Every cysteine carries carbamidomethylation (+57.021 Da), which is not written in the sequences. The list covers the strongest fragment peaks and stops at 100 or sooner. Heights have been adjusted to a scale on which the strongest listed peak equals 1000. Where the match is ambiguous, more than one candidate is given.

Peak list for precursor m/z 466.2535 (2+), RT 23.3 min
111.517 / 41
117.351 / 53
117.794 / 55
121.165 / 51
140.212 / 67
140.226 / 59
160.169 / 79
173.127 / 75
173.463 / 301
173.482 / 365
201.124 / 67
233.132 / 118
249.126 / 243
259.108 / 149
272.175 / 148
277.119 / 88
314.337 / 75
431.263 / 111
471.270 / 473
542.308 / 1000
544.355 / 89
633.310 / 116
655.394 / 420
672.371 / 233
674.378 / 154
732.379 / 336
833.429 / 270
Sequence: EFIAAQPR - 99%
Modified residues: none | Formula: C42H66N12O12 | Precursor error: +0.1 ppm | Explained intensity: 48% | Backbone bonds with an ion: 4 of 7 | Protein match: Threonine--tRNA ligase, cytoplasmic (trs1, B6K047) | Location: 35-42 | Measured neutral mass: 930.492 Da
Fragment ions: 272.175 (y2) | 471.270 (y4) | 542.308 (y5) | 655.394 (y6) | 277.119 (b2) | 259.108 (b2-H2O) | 249.126 (a2)

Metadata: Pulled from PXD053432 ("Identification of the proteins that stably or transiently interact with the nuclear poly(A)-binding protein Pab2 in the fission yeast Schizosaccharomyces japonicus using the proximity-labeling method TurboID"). This one is from Schizosaccharomyces japonicus. Cells lysed in RIPA buffer; biotinylated proteins captured on streptavidin beads, trypsin-digested, desalted on SOLAµ plates; label-free nanoLC-MS/MS (Easy-nLC 1200, 60-min C18 gradient) on Orbitrap Fusion; MaxQuant search. Sample details: material: vegetative cells; genotype: Pab2-TurboID fusion; treatment: bait: Pab2-TurboID proximity labeling; extract: streptavidin enrichment of biotinylated proteins. The proteins underwent trypsin digestion. Spectra from Orbitrap Fusion, fragmentation method HCD.